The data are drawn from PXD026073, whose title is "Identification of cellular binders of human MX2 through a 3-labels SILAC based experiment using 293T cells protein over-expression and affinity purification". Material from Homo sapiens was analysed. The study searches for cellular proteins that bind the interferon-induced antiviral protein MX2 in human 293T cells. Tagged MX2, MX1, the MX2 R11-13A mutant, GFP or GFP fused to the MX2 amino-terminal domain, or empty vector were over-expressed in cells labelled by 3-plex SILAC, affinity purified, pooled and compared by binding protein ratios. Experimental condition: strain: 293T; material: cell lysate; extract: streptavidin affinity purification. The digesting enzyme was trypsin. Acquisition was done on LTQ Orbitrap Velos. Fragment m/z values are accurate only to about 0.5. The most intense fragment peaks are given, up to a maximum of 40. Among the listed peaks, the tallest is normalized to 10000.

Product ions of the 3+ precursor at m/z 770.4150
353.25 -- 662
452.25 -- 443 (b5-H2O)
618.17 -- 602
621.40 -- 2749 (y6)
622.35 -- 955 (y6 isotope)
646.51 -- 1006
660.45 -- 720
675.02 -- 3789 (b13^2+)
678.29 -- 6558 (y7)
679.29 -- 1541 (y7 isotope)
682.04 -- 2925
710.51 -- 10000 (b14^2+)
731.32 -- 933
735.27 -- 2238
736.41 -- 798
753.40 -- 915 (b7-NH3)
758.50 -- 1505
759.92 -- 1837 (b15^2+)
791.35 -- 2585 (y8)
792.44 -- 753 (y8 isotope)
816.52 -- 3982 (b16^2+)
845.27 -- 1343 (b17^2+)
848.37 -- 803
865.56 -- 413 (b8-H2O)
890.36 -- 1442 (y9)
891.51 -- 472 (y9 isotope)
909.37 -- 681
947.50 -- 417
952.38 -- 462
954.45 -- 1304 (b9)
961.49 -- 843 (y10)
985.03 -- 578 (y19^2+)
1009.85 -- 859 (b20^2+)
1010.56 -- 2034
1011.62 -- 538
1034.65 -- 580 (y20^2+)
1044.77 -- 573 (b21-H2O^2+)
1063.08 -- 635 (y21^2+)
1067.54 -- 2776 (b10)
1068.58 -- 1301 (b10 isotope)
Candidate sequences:
1. ALGVEQD(+57.02)LALPAIAVIGDQSSGK (35%)
2. ALGVE(+57.02)QDLALPAIAVIGDQSSGK (35%)
3. something else (30%)